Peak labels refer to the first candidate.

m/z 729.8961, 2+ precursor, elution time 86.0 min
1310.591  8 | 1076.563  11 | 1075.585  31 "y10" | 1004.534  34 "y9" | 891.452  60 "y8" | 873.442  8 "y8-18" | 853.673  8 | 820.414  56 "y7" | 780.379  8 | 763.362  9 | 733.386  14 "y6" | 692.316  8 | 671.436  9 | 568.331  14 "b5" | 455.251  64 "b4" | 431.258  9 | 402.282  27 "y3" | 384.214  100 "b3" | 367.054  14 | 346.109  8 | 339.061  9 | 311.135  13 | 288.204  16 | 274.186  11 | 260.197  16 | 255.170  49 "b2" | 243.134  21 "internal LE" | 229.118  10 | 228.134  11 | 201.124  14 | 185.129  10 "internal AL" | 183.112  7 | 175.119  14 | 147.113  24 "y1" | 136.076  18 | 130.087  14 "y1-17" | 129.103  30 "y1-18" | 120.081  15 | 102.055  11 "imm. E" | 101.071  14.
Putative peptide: [+27.9949]-ILEALASSEDVRK
Confidence: highly likely, 90%
Theoretical neutral mass: 1457.7726 Da | Bond coverage: 8 of 12 | Protein's organism: Homo sapiens

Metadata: Source species: Homo sapiens. Recorded for this sample: strain: VCaP; material: prostate cancer cell line. Proteins were digested with trypsin. How were the spectra acquired? On Q Exactive Plus, using HCD.